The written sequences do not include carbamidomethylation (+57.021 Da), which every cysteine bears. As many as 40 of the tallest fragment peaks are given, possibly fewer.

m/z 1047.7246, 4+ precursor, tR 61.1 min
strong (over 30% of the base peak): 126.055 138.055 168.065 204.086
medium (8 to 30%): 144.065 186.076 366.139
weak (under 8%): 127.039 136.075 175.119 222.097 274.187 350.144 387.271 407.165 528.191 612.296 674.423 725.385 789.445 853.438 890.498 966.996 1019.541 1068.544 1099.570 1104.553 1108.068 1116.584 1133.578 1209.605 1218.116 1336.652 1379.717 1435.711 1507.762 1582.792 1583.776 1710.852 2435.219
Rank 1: LDAPTNLQFVNETDSTVLVR, glycosylated (about 1956 Da of glycan, composition uncertain)
How sure: good
Peaks accounted for: 204.086 (oxonium HexNAc) | 138.055 (oxonium HexNAc fragment) | 168.065 (oxonium HexNAc-2H2O) | 186.076 (oxonium HexNAc-H2O) | 366.139 (oxonium HexHexNAc) | 144.065 (oxonium HexNAc fragment) | 175.119 (y1) | 1116.584 (Y0^2) | 1218.116 (Y1^2) | 528.191 (oxonium Hex2HexNAc) | 387.271 (y3) | 1099.570 (b10) | 674.423 (y6) | 890.498 (y8) | 2435.219 (Y1) | 966.996 (y17^2) | 725.385 (b7) | 1019.541 (y9) | 1133.578 (y10) | 853.438 (b8) | 274.187 (y2) | 1379.717 (y12) | 789.445 (y7) | 612.296 (b6) | 1507.762 (y13)

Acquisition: Sample organism: Homo sapiens. Experimental condition: material: intervertebral disc; clinical group: degenerative disc disease. Digestion of the proteins employed trypsin. Run on Q Exactive HF, fragmented with HCD.